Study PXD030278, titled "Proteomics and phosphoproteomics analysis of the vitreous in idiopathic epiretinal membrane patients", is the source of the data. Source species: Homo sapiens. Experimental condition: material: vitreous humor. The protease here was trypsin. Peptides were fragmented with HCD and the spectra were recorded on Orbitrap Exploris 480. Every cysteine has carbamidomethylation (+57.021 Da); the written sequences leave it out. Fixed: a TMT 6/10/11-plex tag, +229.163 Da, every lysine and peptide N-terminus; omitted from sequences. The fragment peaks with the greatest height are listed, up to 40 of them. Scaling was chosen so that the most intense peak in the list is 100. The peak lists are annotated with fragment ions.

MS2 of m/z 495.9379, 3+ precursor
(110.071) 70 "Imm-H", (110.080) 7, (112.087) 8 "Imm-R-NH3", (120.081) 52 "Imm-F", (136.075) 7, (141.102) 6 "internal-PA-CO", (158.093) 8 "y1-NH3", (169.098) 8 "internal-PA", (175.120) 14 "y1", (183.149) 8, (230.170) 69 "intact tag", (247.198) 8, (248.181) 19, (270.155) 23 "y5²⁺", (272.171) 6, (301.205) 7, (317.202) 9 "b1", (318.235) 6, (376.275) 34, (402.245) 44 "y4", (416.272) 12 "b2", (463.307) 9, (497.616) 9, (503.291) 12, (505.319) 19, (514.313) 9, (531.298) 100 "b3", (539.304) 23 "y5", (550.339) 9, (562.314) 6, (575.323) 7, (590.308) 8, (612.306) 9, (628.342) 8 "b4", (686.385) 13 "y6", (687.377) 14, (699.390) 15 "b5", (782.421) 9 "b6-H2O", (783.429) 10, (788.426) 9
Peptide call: SVDPATFHGLGR - 0.99
Precursor mass error: -1.3 ppm
Matched intensity: 68%
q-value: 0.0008
Protein: Reticulon-4 receptor (RTN4R, Q9BZR6)
Species: Homo sapiens
Observed mass: 1484.792 Da
Order not shown by the fragments: G9-G11